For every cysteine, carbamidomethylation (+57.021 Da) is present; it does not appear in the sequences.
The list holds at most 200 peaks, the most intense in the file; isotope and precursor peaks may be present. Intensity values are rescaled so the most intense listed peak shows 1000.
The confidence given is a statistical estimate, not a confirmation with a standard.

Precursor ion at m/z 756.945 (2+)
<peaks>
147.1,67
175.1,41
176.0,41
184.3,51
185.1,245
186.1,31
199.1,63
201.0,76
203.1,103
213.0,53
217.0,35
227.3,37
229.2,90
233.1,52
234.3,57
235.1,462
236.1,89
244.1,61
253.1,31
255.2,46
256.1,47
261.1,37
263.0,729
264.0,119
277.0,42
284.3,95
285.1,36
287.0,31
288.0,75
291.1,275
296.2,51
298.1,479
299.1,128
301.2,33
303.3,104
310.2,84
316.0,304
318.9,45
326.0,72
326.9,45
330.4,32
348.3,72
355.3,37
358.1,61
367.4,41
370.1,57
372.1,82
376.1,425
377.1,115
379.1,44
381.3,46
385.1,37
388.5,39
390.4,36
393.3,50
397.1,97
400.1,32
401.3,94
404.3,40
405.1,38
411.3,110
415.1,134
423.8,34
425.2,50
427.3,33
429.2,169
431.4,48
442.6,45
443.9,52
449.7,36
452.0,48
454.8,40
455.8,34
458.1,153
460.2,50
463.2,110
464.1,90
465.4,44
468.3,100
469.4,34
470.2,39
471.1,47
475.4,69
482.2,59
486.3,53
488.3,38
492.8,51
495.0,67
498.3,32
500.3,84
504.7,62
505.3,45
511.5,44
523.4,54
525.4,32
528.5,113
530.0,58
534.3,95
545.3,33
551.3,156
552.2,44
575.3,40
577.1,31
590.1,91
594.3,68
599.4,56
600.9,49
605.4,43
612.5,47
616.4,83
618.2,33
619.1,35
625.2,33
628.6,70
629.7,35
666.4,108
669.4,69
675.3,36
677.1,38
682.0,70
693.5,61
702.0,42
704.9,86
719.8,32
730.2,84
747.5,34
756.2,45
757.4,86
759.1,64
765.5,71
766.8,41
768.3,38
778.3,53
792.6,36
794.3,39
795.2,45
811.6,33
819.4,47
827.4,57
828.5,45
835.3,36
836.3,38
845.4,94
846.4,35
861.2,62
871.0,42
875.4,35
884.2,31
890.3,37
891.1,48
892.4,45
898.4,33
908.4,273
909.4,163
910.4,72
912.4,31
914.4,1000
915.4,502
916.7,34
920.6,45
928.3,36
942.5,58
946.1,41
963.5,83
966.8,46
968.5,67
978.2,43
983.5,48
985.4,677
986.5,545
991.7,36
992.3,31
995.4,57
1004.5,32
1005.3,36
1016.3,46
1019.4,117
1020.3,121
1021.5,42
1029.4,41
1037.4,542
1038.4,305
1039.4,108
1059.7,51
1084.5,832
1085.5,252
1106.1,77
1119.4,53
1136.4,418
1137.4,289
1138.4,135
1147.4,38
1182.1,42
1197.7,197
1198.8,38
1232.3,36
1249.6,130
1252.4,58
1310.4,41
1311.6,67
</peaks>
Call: TTLIVAPIVAACGVK - 99%
PTMs: only the fixed ones | Molecular formula: C68H121N17O19S | Monoisotopic mass: 1511.8745 Da | Explained intensity: 30% | Bonds covered: 9 of 14 | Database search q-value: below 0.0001 | Source protein: Pyrimidine-nucleoside phosphorylase (pyn, D6GQN5) | Residues: 93-107 | Protein's organism: Filifactor alocis | Observed mass: 1511.875 Da | Stretches of unproven order: P7-V9, C12-V14
Annotation: 147.1 (y1), 175.1 (a2), 185.1 (b2-H2O), 203.1 (b2), 298.1 (b3-H2O), 316.0 (b3), 411.3 (b4-H2O), 429.2 (b4), 463.2 (y4), 500.3 (a5), 534.3 (y5), 908.4 (b9), 909.4 (b9 isotope), 914.4 (y9), 915.4 (y9 isotope), 985.4 (y10), 1084.5 (y11), 1085.5 (y11 isotope), 1197.7 (y12), 1198.8 (y12 isotope), 1249.6 (b13-H2O)

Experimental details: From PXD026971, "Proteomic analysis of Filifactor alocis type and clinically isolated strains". Derived from Filifactor alocis. Recorded for this sample: material: cells; medium: fastidious anaerobe agar; time: 3 days; extract: tryptic digest (PreOmics iST). The proteins had been digested by trypsin. The fragmentation method was HCD, and the measurements were made on Orbitrap Fusion. Fragment m/z values are accurate only to about 0.5.